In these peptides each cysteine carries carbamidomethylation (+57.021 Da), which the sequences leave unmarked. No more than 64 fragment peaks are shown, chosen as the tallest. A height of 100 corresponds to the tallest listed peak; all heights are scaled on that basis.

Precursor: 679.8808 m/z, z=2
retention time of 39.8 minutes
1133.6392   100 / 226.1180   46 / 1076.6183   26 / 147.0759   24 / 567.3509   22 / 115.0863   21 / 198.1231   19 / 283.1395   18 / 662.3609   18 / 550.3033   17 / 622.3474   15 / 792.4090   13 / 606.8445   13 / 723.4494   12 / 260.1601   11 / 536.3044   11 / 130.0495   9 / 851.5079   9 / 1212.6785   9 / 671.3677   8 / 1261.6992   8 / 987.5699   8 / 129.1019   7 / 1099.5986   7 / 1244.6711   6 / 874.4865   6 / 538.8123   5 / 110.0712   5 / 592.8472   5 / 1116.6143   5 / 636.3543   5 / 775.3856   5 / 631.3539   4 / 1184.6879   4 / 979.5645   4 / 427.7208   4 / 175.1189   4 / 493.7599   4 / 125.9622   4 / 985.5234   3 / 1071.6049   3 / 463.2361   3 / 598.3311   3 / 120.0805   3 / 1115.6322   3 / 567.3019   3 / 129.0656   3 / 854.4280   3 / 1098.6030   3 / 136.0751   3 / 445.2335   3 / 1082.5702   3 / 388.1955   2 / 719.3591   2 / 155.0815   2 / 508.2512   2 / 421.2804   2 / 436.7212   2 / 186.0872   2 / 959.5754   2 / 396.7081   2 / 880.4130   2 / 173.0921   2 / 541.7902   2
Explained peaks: 147.0759 [y1], 260.1601 [y2], 567.3509 [y5], 723.4494 [y6], 851.5079 [y7], 979.5645 [y8], 1076.6183 [y9], 538.8123 [y9^2], 1133.6392 [y10], 1261.6992 [y11], 631.3539 [y11^2], 226.1180 [b2], 283.1395 [b3], 508.2512 [b5], 792.4090 [b7], 396.7081 [b7^2], 445.2335 [b8^2], 493.7599 [b9^2], 1099.5986 [b10], 550.3033 [b10^2], 1212.6785 [b11], 606.8445 [b11^2], 129.0656 [y1-18], 130.0495 [y1-17], 1116.6143 [y10-17], 1244.6711 [y11-17], 775.3856 [b7-17], 388.1955 [b7-17^2], 436.7212 [b8-17^2], 1082.5702 [b10-17], 541.7902 [b10-17^2], 598.3311 [b11-17^2], 198.1231 [a2], 1071.6049 [a10], 1184.6879 [a11], 671.3677 [precursor-17^2], 155.0815 [int GP], 186.0872 [int QG], 421.2804 [int PPLL]
Proposed sequence: PQGPQQRPPLLQ
How sure: 99%
PTMs: none
Monoisotopic mass: 1357.7466 Da
Mass error: +0.3 ppm
Intensity explained: 75%
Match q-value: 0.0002
Precursor neutral mass: 1357.747 Da
Cleavage: one end was not made by the enzyme

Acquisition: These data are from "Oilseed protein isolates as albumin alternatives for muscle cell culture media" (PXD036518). Recorded for this sample: organism: Brassica napus; material: rapeseed protein isolate; extract: alkaline extraction, acid precipitation, soluble at pH 7.2, ultrafiltration 3 kDa. Proteolysis: trypsin. MS/MS on Orbitrap Exploris 480, fragmentation by HCD.